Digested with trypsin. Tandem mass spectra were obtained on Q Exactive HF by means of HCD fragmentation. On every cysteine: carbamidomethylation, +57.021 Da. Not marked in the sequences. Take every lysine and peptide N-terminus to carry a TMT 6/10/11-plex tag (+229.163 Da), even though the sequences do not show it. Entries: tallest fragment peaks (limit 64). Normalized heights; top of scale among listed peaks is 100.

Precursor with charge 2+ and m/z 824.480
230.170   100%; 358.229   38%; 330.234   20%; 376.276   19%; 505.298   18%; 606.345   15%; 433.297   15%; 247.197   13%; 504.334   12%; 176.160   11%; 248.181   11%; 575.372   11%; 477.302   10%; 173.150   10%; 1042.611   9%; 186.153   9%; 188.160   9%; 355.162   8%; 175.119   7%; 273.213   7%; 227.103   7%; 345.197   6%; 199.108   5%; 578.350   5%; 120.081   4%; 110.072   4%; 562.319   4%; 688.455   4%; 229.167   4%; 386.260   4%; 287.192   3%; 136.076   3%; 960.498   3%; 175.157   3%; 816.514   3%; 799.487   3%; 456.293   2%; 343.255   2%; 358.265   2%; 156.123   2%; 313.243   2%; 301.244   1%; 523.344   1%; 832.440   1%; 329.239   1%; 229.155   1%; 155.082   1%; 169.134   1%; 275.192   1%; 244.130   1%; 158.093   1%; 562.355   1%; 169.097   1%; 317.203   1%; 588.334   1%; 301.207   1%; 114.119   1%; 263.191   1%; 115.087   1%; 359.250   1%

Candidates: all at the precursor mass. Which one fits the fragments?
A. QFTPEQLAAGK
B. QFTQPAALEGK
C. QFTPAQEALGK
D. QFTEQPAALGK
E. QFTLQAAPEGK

Option A, QFTPEQLAAGK.

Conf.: 0.99
Annotated peaks: tag ion = 230.170, b1 = 358.229, a1 = 330.234, y1 = 376.276, b2 = 505.298, b3 = 606.345, y2 = 433.297, y3 = 504.334, y4 = 575.372, a2 = 477.302, y8 = 1042.611, internal PEQ = 355.162, internal PE = 227.103, internal TP = 199.108, a3 = 578.350, imm F = 120.081, y5 = 688.455, b6 = 960.498, y6 = 816.514, y6-17 = 799.487, y1-18 = 358.265, b5 = 832.440, b3-18 = 588.334, y1-17 = 359.250